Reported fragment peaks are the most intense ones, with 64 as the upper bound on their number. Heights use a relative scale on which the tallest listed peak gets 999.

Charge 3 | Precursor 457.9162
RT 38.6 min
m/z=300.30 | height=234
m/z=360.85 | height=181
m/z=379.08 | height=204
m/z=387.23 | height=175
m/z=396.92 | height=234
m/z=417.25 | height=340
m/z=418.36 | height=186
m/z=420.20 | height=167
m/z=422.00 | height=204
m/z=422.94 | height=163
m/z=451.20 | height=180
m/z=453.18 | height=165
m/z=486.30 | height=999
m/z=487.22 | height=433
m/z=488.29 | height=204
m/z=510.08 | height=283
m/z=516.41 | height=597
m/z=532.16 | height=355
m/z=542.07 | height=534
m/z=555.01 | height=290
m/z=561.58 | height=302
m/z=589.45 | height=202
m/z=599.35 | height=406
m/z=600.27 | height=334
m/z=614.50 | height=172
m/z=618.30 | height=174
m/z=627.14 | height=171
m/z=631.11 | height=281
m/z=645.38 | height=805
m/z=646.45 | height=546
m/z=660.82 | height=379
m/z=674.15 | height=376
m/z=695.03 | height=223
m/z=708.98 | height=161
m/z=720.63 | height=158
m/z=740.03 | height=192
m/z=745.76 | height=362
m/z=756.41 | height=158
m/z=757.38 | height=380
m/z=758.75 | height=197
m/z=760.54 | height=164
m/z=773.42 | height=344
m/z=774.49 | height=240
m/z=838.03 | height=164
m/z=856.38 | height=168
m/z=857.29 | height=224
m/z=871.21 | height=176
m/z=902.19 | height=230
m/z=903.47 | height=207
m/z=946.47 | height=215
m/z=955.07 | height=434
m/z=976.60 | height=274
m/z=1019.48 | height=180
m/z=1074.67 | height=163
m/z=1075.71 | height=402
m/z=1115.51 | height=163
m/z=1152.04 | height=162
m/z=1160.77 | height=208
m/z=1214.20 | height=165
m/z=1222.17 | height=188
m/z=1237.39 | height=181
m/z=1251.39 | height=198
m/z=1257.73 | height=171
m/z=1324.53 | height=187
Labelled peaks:
m/z 417.25: y3
m/z 516.41: y4
m/z 645.38: y5
m/z 773.42: y6
m/z 387.23: y6++
m/z 486.30: b4
m/z 300.30: b5++
m/z 856.38: b7
m/z 756.41: y6-NH3
m/z 599.35: b5 or b10++
m/z 487.22: b4 13C
Suggested sequence: RQSNLQEVLER (0.99)
Modifications: none | Molecular formula: C56H98N20O20 | Calculated monoisotopic mass: 1370.7266 Da | Mass error: +0.1 ppm | Backbone bonds with an ion: 5 of 10 | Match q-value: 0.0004 | Protein: Centriole and centriolar satellite protein OFD1 (OFD1, O75665) | Precursor neutral mass: 1370.727 Da

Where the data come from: Organism: Homo sapiens. Experimental condition: strain: HEK293 Flp-In T-REx; material: centrosome-nucleus complexes; extract: streptavidin pull-down (BioID). Digestion enzyme: trypsin. Which instrument and fragmentation? Orbitrap Fusion and CID. Fragments were measured at unit resolution, so match them within 0.5 m/z.